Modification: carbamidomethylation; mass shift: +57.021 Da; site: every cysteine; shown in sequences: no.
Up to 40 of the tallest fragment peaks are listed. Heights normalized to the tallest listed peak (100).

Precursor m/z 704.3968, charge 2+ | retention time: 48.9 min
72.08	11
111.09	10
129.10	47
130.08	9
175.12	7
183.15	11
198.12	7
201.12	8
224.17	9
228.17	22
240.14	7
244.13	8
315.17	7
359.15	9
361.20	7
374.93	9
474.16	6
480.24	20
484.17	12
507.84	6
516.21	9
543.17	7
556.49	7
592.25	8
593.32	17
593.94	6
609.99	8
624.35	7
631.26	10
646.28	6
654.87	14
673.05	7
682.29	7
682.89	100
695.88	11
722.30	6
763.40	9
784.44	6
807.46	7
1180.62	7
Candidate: VKDSK(carb)TLLFGEK
Confidence: 40%
Identified fragments: 480.24 [y4] | 593.32 [y5] | 807.46 [y7] | 1180.62 [y10] | 654.87 [y11++] | 228.17 [b2] | 129.10 [y1-H2O] | 315.17 [y3-H2O] | 695.88 [parent-NH3++] | 72.08 [imm. V]

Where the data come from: Organism(s): Morus alba. Conditions of this sample: material: suspension culture cells; extract: total protein, phenol extraction, tryptic digest. Digestion: trypsin. Measured on 6550 iFunnel Q-TOF LC/MS (CID).